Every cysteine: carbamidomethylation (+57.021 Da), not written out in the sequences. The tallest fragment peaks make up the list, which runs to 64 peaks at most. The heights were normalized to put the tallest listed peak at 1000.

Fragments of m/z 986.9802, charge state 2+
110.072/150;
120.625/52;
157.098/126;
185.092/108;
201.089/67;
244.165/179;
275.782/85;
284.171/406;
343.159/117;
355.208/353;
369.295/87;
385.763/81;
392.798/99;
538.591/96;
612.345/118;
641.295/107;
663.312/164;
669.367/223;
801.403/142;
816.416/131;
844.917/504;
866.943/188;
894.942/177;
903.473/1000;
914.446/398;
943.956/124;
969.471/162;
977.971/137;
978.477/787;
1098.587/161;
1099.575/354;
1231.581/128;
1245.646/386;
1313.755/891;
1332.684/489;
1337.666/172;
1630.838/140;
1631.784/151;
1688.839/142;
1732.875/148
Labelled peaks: 284.171 y2 +HK, 355.208 y3 +A, 612.345 y6 +GTV, 669.367 y7 +G, 914.446 y9 +NM, 1098.587 y11 +LA, 1245.646 y12 +F, 1332.684 y13 +S, 894.942 y18(2+), 185.092 b2 +SP, 343.159 b4 +TG, 641.295 b7 +PSN, 157.098 a2, 977.971 p-H2O(2+), 978.477 p-NH3(2+), 110.072 imm. H
Rank 1: SPTGPSNSFLANMGGTVAHK
P(correct): 99%
Alternatives: none close
Mods: none; Molecular formula: C84H133N25O28S; Calculated mass: 1971.9473 Da; Precursor mass error: -0.7 ppm; Species: Homo sapiens; Neutral mass: 1971.946 Da; Stretches of unproven order: S1-P2, T3-G4, P5-N7, L10-A11, N12-M13, G15-V17, H19-K20

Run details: The biological source of the sample is Homo sapiens. Protease: trypsin. Frag. method: HCD.